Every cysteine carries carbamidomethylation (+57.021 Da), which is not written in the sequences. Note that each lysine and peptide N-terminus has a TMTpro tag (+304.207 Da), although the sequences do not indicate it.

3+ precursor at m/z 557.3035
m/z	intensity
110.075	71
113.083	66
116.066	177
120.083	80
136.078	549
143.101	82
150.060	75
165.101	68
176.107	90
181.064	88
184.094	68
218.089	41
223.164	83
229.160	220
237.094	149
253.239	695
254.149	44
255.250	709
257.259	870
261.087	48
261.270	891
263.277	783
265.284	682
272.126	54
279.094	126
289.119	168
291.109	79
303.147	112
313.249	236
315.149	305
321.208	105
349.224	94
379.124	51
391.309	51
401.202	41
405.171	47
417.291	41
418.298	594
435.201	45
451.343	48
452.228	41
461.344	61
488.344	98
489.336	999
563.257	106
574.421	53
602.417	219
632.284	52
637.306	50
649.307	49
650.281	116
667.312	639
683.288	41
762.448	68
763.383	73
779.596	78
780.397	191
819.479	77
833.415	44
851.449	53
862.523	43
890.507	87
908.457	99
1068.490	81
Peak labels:
immonium Y 136.078
b1 418.298
y3-NH3 435.201
y3 452.228
a2 461.344
b2 489.336
y4-NH3 563.257
a3 574.421
b3 602.417
y5-H2O 649.307
y5-NH3 650.281
y5 667.312
b4 762.448
y6-NH3 763.383
y6 780.397
b5 819.479
y7-H2O 833.415
b6 890.507
y8 908.457
y9 1068.490
Ranked matches:
#1 IAICGAISQYNR (confidence 99%)
Elemental formula: C66[13C]7H121N19[15N]2O21S
Monoisotopic mass: 1668.8942 Da
Backbone bonds with an ion: 8 of 11
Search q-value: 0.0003
Observed mass: 1668.889 Da
Residues the ladder does not order: S8-Q9, Y10-R12

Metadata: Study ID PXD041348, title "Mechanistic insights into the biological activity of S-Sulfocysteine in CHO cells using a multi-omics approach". Sample: Cricetulus griseus. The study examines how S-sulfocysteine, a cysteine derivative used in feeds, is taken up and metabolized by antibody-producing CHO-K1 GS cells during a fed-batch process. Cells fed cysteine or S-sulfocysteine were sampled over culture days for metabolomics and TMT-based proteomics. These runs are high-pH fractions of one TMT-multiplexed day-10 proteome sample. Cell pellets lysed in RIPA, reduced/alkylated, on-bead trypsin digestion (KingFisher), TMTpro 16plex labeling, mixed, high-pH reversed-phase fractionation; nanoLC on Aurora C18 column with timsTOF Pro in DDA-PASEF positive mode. Sample conditions: run type: fraction series; strain: CHO-K1 GS; material: cells; extract: tryptic peptides, high pH reversed-phase fraction; fraction: fraction 1. The protease used was trypsin. The mass spectrometer used for acquisition was timsTOF Pro.